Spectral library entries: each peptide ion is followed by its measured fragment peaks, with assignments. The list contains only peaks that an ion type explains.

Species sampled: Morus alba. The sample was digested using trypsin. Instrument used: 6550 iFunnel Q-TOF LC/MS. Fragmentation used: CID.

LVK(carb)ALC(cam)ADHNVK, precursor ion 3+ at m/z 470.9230
peak(72.080, 40) imm V
peak(84.082, 22) imm K-NH3
peak(86.096, 55) imm L/I
peak(185.164, 100) a(2)
peak(213.157, 26) b(2)
peak(422.185, 27) y(7)++
peak(433.228, 11) y(11)+++
peak(455.299, 6) b(4)
peak(514.252, 35) y(9)++
peak(568.386, 7) b(5)
peak(583.302, 7) b(10)++
peak(591.294, 38) y(10)-NH3++
peak(599.805, 57) y(10)++
peak(612.304, 7) y(5)
peak(640.815, 28) y(11)-NH3++
peak(649.329, 18) y(11)++
peak(683.351, 7) y(6)
peak(843.374, 6) y(7)
Confidence in the match: 0.90

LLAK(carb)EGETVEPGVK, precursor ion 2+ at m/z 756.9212
peak(70.064, 23) imm P
peak(72.080, 19) imm V
peak(84.081, 41) imm K-NH3
peak(86.097, 41) imm L/I
peak(147.113, 33) y(1)
peak(199.179, 68) a(2)
peak(227.173, 81) b(2)
peak(288.114, 20) int. GET
peak(298.209, 60) b(3)
peak(400.255, 100) y(4)
peak(529.296, 51) y(5)
peak(581.326, 30) b(5)-NH3
peak(598.350, 22) b(5)
peak(628.363, 17) y(6)
peak(638.338, 19) b(6)-NH3
peak(643.832, 44) y(12)++
peak(729.407, 37) y(7)
peak(747.915, 45) precursor-H2O++
peak(748.398, 20) precursor-NH3++
peak(858.450, 19) y(8)
peak(915.473, 88) y(9)
peak(1044.510, 75) y(10)
peak(1113.571, 33) b(10)
Confidence in the match: 0.90